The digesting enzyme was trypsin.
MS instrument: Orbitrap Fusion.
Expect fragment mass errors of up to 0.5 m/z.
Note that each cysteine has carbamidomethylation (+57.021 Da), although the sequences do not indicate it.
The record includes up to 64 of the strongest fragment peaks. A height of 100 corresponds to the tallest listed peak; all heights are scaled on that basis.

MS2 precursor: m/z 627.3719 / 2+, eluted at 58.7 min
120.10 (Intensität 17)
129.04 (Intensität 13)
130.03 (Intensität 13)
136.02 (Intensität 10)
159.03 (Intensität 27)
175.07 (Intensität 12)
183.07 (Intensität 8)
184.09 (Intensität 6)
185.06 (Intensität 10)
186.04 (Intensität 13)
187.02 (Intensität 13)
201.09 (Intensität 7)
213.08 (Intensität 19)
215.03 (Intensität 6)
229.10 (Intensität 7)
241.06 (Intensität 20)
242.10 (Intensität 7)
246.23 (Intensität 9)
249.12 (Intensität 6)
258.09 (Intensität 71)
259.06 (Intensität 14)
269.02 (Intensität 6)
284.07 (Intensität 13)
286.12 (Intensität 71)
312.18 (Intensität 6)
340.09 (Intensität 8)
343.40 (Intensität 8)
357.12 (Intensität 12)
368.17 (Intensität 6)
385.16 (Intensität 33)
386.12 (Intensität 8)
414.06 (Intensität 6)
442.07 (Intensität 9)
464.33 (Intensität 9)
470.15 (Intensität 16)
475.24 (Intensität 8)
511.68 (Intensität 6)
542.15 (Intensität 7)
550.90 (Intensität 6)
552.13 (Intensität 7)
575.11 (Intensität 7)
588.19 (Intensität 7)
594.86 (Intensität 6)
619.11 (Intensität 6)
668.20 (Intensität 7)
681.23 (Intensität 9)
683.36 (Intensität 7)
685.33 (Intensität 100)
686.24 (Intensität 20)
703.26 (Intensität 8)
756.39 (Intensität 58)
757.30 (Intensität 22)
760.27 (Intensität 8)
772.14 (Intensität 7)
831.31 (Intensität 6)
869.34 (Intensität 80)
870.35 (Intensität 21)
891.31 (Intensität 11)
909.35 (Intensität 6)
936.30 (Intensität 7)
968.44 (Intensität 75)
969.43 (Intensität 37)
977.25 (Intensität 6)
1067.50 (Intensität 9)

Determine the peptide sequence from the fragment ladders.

The neutral mass calculated from the precursor m/z 627.3719 and charge 2+ is 1252.729 Da.

y-ion series, C-terminus onward, starting at 19.018 (water plus a proton):
y1 175.07: +156.05 = R
y? 475.24: +300.17 = maybe H + Y, or N + W; order not shown
y? 588.19: +112.95 = L/I
y? 685.33: +97.14 = P
y? 756.39: +71.06 = A
y? 869.34: +112.95 = L/I
y? 968.44: +99.10 = V
y? 1067.50: +99.06 = V
Gap from the last y ion to MH+: 186.24 = W

b series from the N-terminal end, starting value H+ (1.007):
b2 286.12: +285.11 = maybe E + R, or V + W; order not shown
b3 385.16: +99.04 = V

Sequence with mass gaps: WVVLAPL[300.17]R. Read L as L or I.

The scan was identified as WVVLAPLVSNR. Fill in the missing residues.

300.17 Da is VSN, whose residues add up to 300.143.
Whole peptide: calculated 1252.729 Da, measured 1252.729.

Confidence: 99%
Annotated peaks: 175.07 y(1), 258.09 a(2), 286.12 b(2), 357.12 a(3), 368.17 b(3)-NH3, 385.16 b(3), 386.12 b(3) isotope, 475.24 y(4), 588.19 y(5), 685.33 y(6), 686.24 y(6) isotope, 756.39 y(7), 757.30 y(7) isotope, 869.34 y(8), 870.35 y(8) isotope, 968.44 y(9), 969.43 y(9) isotope, 1067.50 y(10)